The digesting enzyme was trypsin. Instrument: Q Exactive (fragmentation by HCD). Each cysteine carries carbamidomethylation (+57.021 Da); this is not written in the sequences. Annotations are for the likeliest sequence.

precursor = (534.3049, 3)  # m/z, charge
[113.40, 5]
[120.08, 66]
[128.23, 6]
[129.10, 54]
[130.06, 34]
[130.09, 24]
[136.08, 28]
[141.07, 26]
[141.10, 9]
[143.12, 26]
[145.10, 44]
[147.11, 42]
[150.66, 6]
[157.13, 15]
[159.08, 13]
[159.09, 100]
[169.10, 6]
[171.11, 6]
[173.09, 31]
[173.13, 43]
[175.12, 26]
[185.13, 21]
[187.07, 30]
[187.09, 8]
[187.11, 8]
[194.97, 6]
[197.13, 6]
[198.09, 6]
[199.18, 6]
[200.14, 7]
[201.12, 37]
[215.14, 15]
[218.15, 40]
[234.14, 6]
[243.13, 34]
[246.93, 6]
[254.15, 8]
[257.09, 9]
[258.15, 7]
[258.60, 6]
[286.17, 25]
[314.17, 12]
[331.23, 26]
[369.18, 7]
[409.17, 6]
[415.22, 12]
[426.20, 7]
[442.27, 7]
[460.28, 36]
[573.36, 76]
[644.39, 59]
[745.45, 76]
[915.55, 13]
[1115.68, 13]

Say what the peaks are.
y1 +K (147.11), y2 +A (218.15), y3 +L (331.23), y4 +E (460.28), y5 +I (573.36), y6 +A (644.39), y7 +T (745.45), y9 +GI (915.55), b2 +AD (187.07), y1-H2O (129.10), y1-NH3 (130.09), y2-H2O (200.14), y2-NH3 (201.12), y4-H2O (442.27), a2 (159.08), int(LG-CO) (143.12), int(TA-CO) (145.10), int(AI-CO) (157.13), int(LG) (171.11), int(TA) (173.09), int(AI) (185.13), int(IT-H2O) (197.13), int(IT) (215.14), int(IE) (243.13), int(SLG) (258.15), int(ITA) (286.17), int(AIE) (314.17), int(TAIE) (415.22), immonium W (159.09)

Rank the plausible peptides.
ADIWSLGITAIELAK (confidence 0.99)

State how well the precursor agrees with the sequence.
Theoretical m/z 534.3030; mass error +3.5 ppm.

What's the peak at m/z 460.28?
That's y4 at m/z 460.28, in other words the last 4 residues (ELAK), charge 1+.

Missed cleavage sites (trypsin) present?
Missed cleavages: none.

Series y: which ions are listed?
y1, y2, y3, y4, y5, y6, y7 and y9.